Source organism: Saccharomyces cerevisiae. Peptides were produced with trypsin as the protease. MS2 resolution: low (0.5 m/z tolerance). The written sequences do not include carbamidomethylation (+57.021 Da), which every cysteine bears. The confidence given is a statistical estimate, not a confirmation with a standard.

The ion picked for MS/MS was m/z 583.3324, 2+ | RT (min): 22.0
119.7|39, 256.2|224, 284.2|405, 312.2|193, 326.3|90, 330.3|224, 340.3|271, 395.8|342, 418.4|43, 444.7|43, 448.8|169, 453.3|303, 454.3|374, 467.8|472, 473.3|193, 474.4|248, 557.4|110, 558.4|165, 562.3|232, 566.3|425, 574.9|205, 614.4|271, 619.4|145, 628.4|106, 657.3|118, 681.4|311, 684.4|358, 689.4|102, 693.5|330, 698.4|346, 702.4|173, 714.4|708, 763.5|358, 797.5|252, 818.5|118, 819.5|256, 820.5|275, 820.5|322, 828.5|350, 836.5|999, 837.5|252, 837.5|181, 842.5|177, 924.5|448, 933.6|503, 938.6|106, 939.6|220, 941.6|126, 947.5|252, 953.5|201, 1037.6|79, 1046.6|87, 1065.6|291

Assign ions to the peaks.
312.2 y(3)-H2O | 330.3 y(3) | 558.4 y(5) | 818.5 b(7)-H2O | 836.5 b(7) | 837.5 b(7) 13C | 933.6 b(8) | 939.6 y(8) | 1046.6 b(9)

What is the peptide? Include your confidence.
LIHPFIDPLT - probable, 95%

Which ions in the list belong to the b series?
b7, b8 and b9.

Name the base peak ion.
Ion: b(7). m/z: 836.5. Corresponds to the first 7 residues (LIHPFID), charge 1+.

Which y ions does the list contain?
y3, y5 and y8.